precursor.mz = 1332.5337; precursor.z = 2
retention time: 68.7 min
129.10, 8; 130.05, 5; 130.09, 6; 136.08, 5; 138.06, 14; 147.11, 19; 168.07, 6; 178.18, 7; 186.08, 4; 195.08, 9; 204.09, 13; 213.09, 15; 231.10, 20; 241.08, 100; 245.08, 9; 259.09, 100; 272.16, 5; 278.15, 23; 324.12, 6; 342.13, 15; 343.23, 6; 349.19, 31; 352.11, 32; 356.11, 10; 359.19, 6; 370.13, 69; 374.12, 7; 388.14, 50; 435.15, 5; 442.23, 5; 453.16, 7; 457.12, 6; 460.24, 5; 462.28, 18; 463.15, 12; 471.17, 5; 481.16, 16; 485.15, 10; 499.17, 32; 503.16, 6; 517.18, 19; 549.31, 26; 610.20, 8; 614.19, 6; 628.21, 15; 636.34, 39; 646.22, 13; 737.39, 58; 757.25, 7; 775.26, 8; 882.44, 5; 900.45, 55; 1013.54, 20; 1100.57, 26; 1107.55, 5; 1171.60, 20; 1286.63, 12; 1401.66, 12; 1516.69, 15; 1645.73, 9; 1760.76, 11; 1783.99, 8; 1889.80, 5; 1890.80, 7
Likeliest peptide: EEEEEEEDEDDDASLYTSSLAMK - confident, 99%
Modified residues: none; Formula: C107H162N24O53S; Error: +3.3 ppm; Cleavages seen: 21 of 22; From protein: Phosphatase and actin regulator 1 (Phactr1, Q2M3X8); Position in protein: 395-417; Protein's organism: Mus musculus; Precursor neutral mass: 2663.053 Da; Order taken from the database: none
Peak annotations:
ion	m/z
y1	147.11
y2	278.15
y3	349.19
y4	462.28
y5	549.31
y6	636.34
y7	737.39
y8	900.45
y9	1013.54
y10	1100.57
y11	1171.60
y12	1286.63
y13	1401.66
y14	1516.69
y15	1645.73
y16	1760.76
y17	1889.80
b2	259.09
b3	388.14
b4	517.18
b5	646.22
b6	775.26
y1-H2O	129.10
y1-NH3	130.09
y8-H2O	882.44
b2-H2O	241.08
b3-H2O	370.13
b4-H2O	499.17
b5-H2O	628.21
b6-H2O	757.25
a2	231.10
internal ED	245.08
internal ASL	272.16
internal EED-H2O	356.11
internal SSLA	359.19
internal EED	374.12
internal EEED	503.16
imm. Y	136.08
y17 isotope	1890.80

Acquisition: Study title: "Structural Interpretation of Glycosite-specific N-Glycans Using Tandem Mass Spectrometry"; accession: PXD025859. Conditions of this sample: organism: Mus musculus; material: brain; treatment: hexosaminidase. Proteins were subjected to digestion with trypsin. Peptides were fragmented with HCD and the spectra were recorded on Orbitrap Fusion Lumos.